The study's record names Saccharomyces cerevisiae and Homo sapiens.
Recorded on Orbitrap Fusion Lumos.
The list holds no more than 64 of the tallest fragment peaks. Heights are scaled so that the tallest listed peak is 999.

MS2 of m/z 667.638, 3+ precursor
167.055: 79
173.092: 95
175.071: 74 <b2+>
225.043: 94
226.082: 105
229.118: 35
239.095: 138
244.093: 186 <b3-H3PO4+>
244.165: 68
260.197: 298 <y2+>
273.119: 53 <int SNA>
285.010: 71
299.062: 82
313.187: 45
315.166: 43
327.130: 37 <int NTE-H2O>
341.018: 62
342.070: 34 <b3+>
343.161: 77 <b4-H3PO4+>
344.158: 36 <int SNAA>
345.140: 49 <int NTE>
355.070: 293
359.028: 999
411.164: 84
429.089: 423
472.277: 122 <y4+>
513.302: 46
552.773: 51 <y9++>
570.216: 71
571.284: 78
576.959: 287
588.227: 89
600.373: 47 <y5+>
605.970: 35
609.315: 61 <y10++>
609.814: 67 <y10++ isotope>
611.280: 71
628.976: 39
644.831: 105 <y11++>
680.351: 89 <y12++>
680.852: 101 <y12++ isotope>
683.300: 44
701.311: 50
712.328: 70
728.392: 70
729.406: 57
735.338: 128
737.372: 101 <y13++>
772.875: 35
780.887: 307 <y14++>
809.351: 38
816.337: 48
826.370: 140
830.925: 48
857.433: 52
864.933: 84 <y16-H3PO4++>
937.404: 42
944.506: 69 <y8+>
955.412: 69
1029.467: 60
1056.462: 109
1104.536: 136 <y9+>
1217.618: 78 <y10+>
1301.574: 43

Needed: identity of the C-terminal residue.
K = lysine.

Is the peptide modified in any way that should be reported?
Yes - phosphorylation on S3 and carbamidomethylation on C10.

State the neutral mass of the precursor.
The expression (m/z − 1.00728) × 3 evaluates to 1999.892 Da.

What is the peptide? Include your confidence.
SSS(+79.97)VSNAALC(+57.02)NTEKPDLK
Confidence in the match: 0.90